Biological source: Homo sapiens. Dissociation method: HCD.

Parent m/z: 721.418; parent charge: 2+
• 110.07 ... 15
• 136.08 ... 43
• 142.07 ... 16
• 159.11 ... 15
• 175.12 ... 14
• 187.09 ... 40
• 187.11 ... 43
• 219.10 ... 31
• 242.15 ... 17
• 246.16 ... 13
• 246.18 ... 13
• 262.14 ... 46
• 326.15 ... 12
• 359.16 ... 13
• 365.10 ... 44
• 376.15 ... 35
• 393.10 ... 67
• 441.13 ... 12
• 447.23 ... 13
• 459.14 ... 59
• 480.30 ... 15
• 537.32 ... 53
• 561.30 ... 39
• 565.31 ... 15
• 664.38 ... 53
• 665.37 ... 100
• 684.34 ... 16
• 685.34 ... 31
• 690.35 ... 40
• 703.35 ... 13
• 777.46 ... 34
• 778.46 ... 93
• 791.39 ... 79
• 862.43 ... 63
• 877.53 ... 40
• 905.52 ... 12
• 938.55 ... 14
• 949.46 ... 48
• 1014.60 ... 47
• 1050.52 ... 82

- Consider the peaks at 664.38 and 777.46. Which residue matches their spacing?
  For a gap of 113.08, the match is leucine or isoleucine (L/I), with residue mass 113.08.

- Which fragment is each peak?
  - immonium H, 110.07
- a2, 159.11
- b2, 187.11
- internal LGA, 242.15
- y2, 246.18
- y4, 480.30
- y5, 537.32
- b5, 565.31
- b6, 664.38
- y7, 665.37
- b7, 777.46
- y8, 778.46
- y9, 877.53
- b9, 905.52

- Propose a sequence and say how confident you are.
  SVLQHVLGAGPHVK
Probability: 99%
Not ruled out: none

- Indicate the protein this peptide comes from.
  Cytochrome b-c1 complex subunit 2, mitochondrial (UQCRC2, P22695), residues 287 to 300.